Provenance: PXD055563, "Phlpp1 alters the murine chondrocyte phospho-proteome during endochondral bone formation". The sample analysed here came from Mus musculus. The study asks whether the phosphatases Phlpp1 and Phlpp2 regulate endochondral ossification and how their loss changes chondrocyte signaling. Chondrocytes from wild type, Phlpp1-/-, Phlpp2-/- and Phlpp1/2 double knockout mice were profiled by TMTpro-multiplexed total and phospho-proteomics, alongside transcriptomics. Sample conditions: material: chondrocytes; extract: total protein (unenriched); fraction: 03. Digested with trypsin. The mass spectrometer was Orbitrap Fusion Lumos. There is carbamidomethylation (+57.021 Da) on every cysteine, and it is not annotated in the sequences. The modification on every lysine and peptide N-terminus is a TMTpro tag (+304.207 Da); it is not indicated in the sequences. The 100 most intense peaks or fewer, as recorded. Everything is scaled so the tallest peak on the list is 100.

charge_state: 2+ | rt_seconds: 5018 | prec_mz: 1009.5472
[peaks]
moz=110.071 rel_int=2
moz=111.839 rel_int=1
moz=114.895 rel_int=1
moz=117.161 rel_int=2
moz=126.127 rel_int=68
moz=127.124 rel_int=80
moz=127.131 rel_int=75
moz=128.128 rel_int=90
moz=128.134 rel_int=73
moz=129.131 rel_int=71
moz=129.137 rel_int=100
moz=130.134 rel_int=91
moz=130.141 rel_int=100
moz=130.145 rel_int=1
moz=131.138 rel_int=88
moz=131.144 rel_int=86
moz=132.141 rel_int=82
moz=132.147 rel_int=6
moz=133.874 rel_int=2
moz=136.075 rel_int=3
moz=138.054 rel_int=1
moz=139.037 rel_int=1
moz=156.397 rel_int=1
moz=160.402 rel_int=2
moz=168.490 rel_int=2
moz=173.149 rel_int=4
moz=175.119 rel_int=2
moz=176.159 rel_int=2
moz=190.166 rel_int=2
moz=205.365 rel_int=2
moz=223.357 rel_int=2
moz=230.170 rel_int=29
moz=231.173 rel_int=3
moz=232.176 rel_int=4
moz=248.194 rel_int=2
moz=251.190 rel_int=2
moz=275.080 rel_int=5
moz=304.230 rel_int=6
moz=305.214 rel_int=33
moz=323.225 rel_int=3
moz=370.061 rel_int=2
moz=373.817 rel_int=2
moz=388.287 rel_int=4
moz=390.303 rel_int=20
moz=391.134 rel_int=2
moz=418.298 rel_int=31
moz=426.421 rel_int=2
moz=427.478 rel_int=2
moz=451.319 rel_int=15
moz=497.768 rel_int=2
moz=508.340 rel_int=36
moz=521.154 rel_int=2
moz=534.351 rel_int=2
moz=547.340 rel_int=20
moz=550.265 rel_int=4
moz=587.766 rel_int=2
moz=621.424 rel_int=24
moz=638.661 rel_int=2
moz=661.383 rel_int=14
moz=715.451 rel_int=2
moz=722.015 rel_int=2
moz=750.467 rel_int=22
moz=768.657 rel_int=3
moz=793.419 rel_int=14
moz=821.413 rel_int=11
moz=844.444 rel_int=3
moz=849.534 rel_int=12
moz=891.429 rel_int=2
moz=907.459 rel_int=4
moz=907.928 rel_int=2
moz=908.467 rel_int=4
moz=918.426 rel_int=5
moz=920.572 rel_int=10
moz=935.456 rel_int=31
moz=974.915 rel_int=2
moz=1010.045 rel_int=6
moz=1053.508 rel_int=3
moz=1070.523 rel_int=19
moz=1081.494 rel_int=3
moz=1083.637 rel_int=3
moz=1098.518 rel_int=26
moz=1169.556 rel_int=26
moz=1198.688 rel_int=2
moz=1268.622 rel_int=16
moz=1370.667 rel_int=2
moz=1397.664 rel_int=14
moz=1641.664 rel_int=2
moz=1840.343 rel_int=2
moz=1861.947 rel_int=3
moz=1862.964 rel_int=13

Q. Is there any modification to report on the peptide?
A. No, nothing to report.

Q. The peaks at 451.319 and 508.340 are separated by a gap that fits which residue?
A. gap=57.021; residue=glycine (G); residue mass=57.021

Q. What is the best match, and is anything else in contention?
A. LENCNYAVELGK
Certainty: 0.85
Competing matches: IENCNYAVELGK (prob. 0.15)
Mass alone cannot separate the I and L versions.

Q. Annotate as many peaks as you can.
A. {"126.13": "reporter", "127.12": "reporter", "127.13": "reporter", "128.13": "reporter", "128.13": "reporter", "129.13": "reporter", "129.14": "reporter", "130.13": "reporter", "130.14": "reporter", "130.15": "reporter", "131.14": "reporter", "131.14": "reporter", "132.14": "reporter", "132.15": "reporter", "136.08": "Y immonium", "275.08": "NC internal", "305.21": "intact tag", "390.30": "a1", "418.30": "b1", "451.32": "y1", "508.34": "y2", "547.34": "b2", "621.42": "y3", "661.38": "b3", "750.47": "y4", "793.42": "a4", "821.41": "b4", "849.53": "y5", "907.46": "a5", "908.47": "a5 isotope", "918.43": "b5-17", "920.57": "y6", "935.46": "b5", "1070.52": "a6", "1081.49": "b6-17", "1083.64": "y7", "1098.52": "b6", "1169.56": "b7", "1268.62": "b8", "1397.66": "b9"}